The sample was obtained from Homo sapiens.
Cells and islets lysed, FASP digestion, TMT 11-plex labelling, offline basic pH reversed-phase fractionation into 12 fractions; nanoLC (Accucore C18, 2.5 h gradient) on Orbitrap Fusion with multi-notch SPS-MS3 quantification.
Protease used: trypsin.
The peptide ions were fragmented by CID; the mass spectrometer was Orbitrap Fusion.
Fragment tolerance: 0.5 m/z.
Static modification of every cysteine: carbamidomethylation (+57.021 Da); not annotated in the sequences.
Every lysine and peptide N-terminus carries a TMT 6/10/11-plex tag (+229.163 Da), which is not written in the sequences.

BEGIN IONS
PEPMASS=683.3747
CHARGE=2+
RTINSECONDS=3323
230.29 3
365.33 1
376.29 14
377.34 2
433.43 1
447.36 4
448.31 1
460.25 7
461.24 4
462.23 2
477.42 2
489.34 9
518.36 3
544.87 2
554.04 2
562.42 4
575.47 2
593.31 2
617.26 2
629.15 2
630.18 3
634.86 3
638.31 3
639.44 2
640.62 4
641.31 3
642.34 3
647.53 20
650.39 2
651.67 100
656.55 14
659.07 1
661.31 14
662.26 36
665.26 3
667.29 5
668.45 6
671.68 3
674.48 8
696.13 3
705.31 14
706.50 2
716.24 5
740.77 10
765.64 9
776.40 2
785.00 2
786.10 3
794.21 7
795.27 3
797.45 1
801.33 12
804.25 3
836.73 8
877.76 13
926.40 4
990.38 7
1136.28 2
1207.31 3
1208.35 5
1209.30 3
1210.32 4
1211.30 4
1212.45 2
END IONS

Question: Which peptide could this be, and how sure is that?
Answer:
1) GSDTDVWK - 99%

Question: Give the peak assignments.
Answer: 376.29 = y1; 377.34 = y1 13C; 489.34 = b3; 562.42 = y2; 661.31 = y3; 674.48 = parent-H2O(2+); 705.31 = b5; 706.50 = b5 13C; 804.25 = b6; 877.76 = y5; 990.38 = b7

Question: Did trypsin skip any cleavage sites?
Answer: No.

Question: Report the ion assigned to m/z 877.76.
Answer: m/z: 877.76 | Ion: y5 | Description: the last 5 residues (TDVWK), charge 1+